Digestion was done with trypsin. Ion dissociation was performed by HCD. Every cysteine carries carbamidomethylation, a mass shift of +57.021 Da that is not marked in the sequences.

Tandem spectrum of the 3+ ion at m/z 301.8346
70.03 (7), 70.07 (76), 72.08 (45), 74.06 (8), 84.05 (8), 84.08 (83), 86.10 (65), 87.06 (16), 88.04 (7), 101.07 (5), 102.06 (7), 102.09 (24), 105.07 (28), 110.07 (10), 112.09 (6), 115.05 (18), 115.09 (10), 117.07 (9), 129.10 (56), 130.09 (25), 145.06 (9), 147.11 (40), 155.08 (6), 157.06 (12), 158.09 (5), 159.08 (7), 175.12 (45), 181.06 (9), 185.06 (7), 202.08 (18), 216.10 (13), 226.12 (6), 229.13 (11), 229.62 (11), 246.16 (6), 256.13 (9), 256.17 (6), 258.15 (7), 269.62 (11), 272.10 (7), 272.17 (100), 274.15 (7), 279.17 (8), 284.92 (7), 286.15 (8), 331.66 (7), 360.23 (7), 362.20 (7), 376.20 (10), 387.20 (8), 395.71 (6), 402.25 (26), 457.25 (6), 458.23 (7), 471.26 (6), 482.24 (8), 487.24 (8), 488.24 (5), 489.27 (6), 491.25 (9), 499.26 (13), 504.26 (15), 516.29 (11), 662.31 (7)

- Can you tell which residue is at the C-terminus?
  K (lysine).

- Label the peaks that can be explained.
  74.06,y(1)²⁺
84.05,imm. E-H2O
84.08,imm. K-NH3
86.10,imm. L/I
88.04,imm. D
102.06,imm. E
112.09,imm. R-NH3
129.10,y(1)-H2O
130.09,y(1)-NH3
147.11,y(1)
258.15,y(2)-H2O
274.15,y(4)²⁺
331.66,y(5)²⁺
387.20,y(6)-NH3²⁺
395.71,y(6)²⁺
662.31,y(5)

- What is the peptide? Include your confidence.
  LKDDREK [fairly high, 95%]

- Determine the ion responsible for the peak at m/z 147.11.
  m/z 147.11 is assigned as y(1), that is, the last residue (K), charge 1+.

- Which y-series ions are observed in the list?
  y1, y4, y5 and y6.

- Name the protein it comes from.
  Cytoplasmic dynein 1 heavy chain 1 (DYNC1H1, Q14204), residues 1290 to 1296.